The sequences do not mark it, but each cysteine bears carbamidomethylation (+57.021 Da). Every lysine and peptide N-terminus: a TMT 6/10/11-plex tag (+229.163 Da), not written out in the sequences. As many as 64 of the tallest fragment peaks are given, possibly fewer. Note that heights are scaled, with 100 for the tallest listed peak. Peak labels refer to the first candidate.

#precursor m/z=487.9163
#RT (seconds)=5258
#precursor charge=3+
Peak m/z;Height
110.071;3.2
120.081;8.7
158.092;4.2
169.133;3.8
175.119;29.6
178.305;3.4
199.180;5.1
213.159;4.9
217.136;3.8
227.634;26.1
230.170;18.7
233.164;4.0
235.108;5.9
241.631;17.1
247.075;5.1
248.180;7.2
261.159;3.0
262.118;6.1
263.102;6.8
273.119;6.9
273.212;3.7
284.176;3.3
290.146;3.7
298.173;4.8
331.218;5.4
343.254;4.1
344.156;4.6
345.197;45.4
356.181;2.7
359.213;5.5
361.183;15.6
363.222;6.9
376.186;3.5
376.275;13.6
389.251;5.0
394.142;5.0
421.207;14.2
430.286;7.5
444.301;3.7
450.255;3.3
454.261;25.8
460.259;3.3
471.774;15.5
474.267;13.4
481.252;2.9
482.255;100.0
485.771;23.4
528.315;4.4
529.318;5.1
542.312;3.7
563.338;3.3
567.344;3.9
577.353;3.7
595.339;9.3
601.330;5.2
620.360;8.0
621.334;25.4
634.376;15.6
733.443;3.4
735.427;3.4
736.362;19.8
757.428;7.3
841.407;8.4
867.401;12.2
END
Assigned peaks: 175.119 (y1 +R) | 290.146 (y2 +D) | 361.183 (y3 +A) | 474.267 (y4 +L) | 621.334 (y5 +F) | 736.362 (y6 +D) | 867.401 (y7 +M) | 345.197 (b1 +D) | 482.255 (b2 +H) | 241.631 (b2(2+)) | 595.339 (b3 +L) | 298.173 (b3(2+)) | 841.407 (b5 +MD) | 421.207 (b5(2+)) | 158.092 (y1-NH3) | 273.119 (y2-NH3) | 344.156 (y3-NH3) | 454.261 (a2) | 567.344 (a3) | 233.164 (int FL-CO) | 235.108 (int DF-CO) | 247.075 (int MD) | 261.159 (int FL) | 263.102 (int DF) | 376.186 (int DFL) | 394.142 (int MDF) | 110.071 (imm(H)) | 120.081 (imm(F)) | 230.170 (cleaved tag)
Candidates:
1) DHLMDFLADR | 99%
Mass error: -1.0 ppm | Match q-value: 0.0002 | Protein: Complement component 1 Q subcomponent-binding protein, mitochondrial (C1qbp, O35658) | Observed mass: 1460.727 Da | Order not shown by the fragments: none

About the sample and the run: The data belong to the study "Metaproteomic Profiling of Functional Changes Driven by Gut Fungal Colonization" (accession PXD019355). The biological source of the sample is Mus musculus. Jejunal tissue lysed by bead-beating, trypsin digested, TMT 6-plex labelled, C18 nanoLC 120 min gradient, Orbitrap Fusion Lumos with MS2 and MS3 (SPS) acquisition. Sample conditions: material: jejunal tissue. Protein digestion was performed with trypsin. Instrument: Orbitrap Fusion Lumos (fragmentation by HCD).